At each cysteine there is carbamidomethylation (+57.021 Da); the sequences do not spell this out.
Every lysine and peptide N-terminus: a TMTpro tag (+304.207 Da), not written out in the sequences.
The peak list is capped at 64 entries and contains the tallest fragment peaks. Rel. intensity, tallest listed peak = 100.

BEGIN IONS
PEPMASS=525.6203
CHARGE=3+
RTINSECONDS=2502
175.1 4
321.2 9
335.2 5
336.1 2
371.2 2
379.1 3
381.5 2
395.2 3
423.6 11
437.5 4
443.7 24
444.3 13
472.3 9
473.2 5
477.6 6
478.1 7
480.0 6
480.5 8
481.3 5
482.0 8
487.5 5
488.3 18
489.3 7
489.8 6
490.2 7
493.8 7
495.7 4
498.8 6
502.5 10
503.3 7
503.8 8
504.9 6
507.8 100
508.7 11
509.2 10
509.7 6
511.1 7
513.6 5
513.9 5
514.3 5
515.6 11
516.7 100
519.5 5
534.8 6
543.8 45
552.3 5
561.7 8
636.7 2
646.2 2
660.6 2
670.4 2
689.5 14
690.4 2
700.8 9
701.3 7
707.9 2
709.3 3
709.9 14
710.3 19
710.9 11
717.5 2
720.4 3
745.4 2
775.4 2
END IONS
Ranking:
1) ALAEEREPAER	99%
Monoisotopic mass: 1573.8385 Da | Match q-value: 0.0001 | Protein match: Transcriptional regulator, TetR family (KY5_5335, A0A291QFW9) | Protein positions: 69-79 | Taxon: Streptomyces formicae | Observed mass: 1573.839 Da | Residues whose order the peaks leave open: A1-L2, E5-E7, P8-E10
Explained peaks:
  175.1 y1
  443.7 y7++
  472.3 y4
  507.8 y8++
  543.8 y9++
  552.3 b7++
  689.5 b4
  690.4 b4 M+1
  700.8 b10++

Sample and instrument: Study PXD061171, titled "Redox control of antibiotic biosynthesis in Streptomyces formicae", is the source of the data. Organism of origin: Streptomyces formicae. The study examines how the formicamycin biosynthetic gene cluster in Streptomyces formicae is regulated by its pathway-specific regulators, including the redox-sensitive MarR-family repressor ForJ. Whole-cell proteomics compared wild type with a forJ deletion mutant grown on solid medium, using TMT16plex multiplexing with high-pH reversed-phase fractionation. Recorded for this sample: material: whole-cell biomass; medium: SFM agar; time: 5 days growth. The proteins were cleaved with trypsin. MS2 spectra: CID, acquired on Orbitrap Eclipse. Fragment tolerance: 0.5 m/z.